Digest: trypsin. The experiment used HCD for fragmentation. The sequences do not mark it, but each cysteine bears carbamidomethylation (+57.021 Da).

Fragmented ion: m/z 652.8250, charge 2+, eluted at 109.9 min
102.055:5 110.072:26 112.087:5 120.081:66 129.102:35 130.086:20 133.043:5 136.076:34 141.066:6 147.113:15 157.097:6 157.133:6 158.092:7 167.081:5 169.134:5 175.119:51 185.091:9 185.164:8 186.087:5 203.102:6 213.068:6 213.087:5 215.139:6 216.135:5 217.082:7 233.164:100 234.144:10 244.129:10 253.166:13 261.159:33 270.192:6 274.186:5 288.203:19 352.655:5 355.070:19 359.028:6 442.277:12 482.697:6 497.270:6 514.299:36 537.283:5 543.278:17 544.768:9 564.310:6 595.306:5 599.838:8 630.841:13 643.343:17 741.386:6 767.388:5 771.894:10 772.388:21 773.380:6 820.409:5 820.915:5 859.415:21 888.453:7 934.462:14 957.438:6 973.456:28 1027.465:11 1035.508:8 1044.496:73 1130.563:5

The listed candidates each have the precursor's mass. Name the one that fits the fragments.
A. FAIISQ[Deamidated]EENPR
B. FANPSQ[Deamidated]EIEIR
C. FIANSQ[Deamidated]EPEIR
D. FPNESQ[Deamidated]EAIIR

Result: C, FIANSQ[Deamidated]EPEIR.

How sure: very high, 99%
Assigned peaks: 233.164 = a2; 1044.496 = y9; 120.081 = imm F; 175.119 = y1; 514.299 = y4; 261.159 = b2; 973.456 = y8; 859.415 = y7; 772.388 = y6; 288.203 = y2; 643.343 = y5; 1027.465 = y9-NH3; 158.092 = y1-NH3; 217.082 = int SQ[Deamidated]; 497.270 = y4-NH3; 270.192 = y2-H2O; 186.087 = int AN; 112.087 = imm R-NH3; 102.055 = imm E